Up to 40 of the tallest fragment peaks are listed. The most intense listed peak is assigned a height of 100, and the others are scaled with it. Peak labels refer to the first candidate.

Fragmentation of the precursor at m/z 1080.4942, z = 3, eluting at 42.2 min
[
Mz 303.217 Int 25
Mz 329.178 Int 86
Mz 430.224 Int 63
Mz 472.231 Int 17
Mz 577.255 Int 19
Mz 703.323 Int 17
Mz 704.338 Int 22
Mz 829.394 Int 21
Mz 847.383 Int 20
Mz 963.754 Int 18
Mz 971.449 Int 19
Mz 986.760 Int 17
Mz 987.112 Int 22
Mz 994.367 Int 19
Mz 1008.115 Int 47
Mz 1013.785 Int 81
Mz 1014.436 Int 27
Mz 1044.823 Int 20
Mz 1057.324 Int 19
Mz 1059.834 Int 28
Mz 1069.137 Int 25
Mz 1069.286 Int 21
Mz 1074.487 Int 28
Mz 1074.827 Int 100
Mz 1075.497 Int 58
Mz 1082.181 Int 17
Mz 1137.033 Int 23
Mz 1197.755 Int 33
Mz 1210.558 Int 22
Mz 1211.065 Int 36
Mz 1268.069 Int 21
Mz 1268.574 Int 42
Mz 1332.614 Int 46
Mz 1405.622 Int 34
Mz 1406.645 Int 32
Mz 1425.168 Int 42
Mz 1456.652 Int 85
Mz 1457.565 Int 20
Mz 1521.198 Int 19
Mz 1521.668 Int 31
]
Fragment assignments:
ion	m/z
y2 +KR	303.217
y17^2	971.449
y20^2 +IMS	1137.033
y21^2 +F	1210.558
y22^2 +D	1268.069
y25^2 +M[Oxidation]GA	1405.622
y27^3 +QT	1013.785
b3 +TVQ	329.178
b4 +T	430.224
b5 +M[Oxidation]	577.255
prec-H2O^3	1074.487
prec-NH3^3	1074.827
y21^2 M+1	1211.065
y22^2 M+1	1268.574
Best match: TVQTM[Oxidation]GADFIMSLGDNFYFTGVHDASDKR - 90%
Chemical formula: C141H211N37O47S2 | Precursor error: -2.8 ppm | Explained intensity: 45% | Cleavages seen: 9 of 28 | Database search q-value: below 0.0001 | Neutral mass: 3238.461 Da | Order not fixed by the main ion series: T1-V2, G6-A7, I10-S12, L13-D27, K28-R29

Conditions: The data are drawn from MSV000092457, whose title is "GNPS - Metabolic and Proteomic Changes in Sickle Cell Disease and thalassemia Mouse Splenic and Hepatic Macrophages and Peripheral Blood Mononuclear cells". Species sampled: Mus musculus. Proteins were proteolysed with trypsin. Measurements were performed with timsTOF Pro 2 as the instrument.